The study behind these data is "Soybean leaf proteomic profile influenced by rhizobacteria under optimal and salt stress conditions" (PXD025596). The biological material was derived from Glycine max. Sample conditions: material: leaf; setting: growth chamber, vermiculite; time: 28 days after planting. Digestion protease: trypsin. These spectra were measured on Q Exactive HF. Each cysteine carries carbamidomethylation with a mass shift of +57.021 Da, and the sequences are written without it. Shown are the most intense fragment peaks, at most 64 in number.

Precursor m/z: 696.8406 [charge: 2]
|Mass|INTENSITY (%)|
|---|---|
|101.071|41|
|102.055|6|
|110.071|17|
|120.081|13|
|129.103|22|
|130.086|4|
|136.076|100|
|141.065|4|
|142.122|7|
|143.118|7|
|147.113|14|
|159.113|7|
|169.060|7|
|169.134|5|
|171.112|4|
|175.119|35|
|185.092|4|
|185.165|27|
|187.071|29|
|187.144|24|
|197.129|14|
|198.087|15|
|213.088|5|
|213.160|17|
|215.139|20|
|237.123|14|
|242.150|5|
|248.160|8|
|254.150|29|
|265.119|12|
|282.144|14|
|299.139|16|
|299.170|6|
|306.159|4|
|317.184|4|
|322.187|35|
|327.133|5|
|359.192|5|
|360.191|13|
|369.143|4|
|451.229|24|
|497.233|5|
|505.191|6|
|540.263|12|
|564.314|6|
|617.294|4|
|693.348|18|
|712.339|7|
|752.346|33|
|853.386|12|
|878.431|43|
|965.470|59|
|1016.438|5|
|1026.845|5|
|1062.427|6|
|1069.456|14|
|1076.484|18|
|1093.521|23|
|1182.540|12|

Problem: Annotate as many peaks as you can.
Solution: 965.470 is y8+; 878.431 is y7+; 101.071 is Imm-Q; 175.119 is y1+; 322.187 is y2+; 187.071 is b2+; 451.229 is y3+; 1093.521 is y9+; 693.348 is y5+; 282.144 is b3-H2O+; 120.081 is Imm-F; 169.060 is b2-H2O+; 564.314 is y4+; 102.055 is a1+; 299.170 is internal GIQ; 497.233 is b5-H2O+

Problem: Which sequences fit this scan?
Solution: EGIQSGQEIEFR - 99%

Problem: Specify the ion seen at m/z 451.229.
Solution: The m/z 451.229 peak is y3+, meaning the last 3 residues (EFR), charge 1+.